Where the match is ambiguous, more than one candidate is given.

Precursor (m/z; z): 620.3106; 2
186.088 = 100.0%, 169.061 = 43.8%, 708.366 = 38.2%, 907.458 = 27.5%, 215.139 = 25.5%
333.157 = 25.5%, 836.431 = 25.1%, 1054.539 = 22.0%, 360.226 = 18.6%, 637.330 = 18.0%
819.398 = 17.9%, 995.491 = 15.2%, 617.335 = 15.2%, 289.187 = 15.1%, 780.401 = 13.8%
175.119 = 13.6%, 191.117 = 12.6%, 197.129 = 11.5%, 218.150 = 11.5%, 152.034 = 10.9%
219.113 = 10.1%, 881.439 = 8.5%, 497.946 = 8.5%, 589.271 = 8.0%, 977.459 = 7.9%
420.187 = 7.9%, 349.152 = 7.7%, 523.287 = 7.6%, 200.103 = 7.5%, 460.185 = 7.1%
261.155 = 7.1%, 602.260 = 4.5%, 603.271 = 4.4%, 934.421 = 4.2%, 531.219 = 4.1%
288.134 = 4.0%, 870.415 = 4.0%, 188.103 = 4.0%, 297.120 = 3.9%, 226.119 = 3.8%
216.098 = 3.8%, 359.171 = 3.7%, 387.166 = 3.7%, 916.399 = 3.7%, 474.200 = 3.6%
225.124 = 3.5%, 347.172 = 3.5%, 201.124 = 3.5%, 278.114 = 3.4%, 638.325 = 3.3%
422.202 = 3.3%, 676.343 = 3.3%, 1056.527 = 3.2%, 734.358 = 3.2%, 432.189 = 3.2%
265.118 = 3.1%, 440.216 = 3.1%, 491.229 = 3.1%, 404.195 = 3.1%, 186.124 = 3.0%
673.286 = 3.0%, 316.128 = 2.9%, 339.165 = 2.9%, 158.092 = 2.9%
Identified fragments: 218.150: y2, 289.187: y3, 360.226: y4, 523.287: y5, 637.330: y6, 708.366: y7, 836.431: y8, 907.458: y9, 1054.539: y10, 186.088: b2, 333.157: b3, 404.195: b4, 201.124: y2-NH3, 819.398: y8-NH3, 169.061: b2-NH3, 316.128: b3-NH3, 387.166: b4-NH3, 934.421: b9-NH3, 158.092: a2, 191.117: internal FA-CO, 200.103: internal AQ, 219.113: internal FA, 278.114: internal NY, 347.172: internal QFA, 349.152: internal ANY, 420.187: internal ANYA
Peptide candidates:
  GQFAQANYAAAK: 99%
PTMs: none
Molecular formula: C55H82N16O17
Calculated monoisotopic mass: 1238.6044 Da
Measured neutral mass: 1238.607 Da

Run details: Proteolysis was carried out with trypsin. Analysis was carried out on Q Exactive.